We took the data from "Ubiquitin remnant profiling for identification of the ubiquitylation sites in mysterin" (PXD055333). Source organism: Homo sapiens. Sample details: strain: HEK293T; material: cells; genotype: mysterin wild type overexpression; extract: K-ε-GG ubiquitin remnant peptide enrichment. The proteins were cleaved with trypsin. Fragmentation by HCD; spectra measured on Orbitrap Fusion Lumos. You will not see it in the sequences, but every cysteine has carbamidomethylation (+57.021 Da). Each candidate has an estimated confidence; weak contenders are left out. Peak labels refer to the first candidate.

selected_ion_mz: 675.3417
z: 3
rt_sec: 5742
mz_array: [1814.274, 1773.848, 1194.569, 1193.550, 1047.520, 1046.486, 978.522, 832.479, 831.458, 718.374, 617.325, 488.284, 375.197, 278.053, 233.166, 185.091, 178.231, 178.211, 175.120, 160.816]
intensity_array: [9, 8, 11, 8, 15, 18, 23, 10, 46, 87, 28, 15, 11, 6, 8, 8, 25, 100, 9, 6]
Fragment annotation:
175.120	y1 +R
375.197	y3 +AE
488.284	y4 +L
617.325	y5 +E
718.374	y6 +T
831.458	y7 +L
978.522	y8 +F
1046.486	b10
1193.550	b11 +F
185.091	a2
Sequence: DPSGTK(+114.04)GFAAFLTELAER
Confidence: 90%
Modified residues: a diglycine remnant of ubiquitin on K6 | Formula: C89H138N24O30 | Monoisotopic mass: 2023.0011 Da | Error: +1.1 ppm | Explained intensity: 56% | Protein match: Condensin complex subunit 1 (NCAPD2, Q15021) | Organism: Homo sapiens | Order taken from the database: D1-A10, A16-E17